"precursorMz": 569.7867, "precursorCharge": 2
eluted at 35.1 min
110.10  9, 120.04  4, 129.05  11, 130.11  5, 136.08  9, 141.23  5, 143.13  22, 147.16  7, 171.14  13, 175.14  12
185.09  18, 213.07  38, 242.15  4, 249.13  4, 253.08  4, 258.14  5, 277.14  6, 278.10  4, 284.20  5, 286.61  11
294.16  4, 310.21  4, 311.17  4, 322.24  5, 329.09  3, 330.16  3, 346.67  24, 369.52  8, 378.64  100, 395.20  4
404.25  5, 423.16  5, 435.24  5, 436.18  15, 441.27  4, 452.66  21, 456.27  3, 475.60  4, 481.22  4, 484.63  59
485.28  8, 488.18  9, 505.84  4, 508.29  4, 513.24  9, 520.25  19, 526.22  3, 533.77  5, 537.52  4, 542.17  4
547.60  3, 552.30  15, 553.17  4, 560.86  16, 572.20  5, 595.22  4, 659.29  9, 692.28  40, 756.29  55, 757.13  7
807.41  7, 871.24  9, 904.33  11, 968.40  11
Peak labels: 175.14 -> y(1) +R, 322.24 -> y(2) +M[Oxidation], 435.24 -> y(3) +L, 572.20 -> y(4) +H, 659.29 -> y(5) +S, 330.16 -> y(5)++, 756.29 -> y(6) +P, 378.64 -> y(6)++, 871.24 -> y(7) +D, 436.18 -> y(7)++, 968.40 -> y(8) +P, 484.63 -> y(8)++, 520.25 -> y(9)++ +A, 171.14 -> b(2) +VA, 143.13 -> a(2), 560.86 -> prec-H2O++, 110.10 -> immonium H, 757.13 -> y(6) M+1
Shortlist:
1. VAPDPSHLM[Oxidation]R | 99%
Modifications: oxidation on M9; Molecular formula: C48H79N15O15S; Calculated monoisotopic mass: 1137.5601 Da; Error: -1.1 ppm; Explained intensity: 50%; Residues whose order the peaks leave open: none

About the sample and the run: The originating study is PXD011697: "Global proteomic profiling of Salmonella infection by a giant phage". Sample source (organism): Salmonella phage SPN3US. Experimental condition: material: cells; medium: M9CA medium with glucose. Digestion of the proteins employed trypsin. The spectra were recorded on Orbitrap Fusion Lumos. Expect fragment mass errors of up to 0.5 m/z.